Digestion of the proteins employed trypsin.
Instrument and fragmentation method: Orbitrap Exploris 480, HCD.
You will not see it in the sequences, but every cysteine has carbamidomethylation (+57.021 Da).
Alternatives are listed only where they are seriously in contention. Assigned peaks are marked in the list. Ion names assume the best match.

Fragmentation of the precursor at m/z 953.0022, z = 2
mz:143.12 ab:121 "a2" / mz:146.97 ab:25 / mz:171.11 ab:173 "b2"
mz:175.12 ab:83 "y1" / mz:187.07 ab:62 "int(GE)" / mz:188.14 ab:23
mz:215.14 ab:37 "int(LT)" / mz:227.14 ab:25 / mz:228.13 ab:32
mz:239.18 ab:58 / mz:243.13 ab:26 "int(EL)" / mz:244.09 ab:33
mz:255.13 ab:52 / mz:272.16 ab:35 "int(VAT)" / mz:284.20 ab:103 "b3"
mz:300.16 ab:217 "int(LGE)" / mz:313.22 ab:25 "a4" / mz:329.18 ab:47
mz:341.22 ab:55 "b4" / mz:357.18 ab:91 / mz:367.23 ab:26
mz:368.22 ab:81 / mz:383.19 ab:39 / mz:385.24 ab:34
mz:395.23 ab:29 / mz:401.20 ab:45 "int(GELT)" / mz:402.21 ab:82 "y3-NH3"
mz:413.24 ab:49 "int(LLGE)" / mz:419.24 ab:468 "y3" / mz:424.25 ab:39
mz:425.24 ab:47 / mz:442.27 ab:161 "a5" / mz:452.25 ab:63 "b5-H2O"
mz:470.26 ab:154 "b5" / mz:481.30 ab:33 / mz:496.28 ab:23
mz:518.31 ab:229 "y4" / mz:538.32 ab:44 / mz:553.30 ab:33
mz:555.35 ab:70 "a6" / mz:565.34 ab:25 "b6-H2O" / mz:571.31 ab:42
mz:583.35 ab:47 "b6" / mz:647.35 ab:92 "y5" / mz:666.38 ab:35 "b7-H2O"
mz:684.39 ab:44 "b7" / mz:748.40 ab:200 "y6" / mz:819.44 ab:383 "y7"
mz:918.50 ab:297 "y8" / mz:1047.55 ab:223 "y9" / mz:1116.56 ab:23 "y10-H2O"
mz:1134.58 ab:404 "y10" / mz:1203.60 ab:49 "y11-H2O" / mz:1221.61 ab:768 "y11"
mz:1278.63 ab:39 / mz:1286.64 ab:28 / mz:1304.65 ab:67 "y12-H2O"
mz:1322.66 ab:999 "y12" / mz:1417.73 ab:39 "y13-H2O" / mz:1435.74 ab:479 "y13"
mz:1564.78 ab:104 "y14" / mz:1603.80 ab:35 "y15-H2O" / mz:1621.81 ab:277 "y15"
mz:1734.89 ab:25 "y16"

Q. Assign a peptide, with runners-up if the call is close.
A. GLLGELTSSEVATEVPFR, high

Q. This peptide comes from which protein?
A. S-arrestin (SAG, P08168), residues 337 to 354.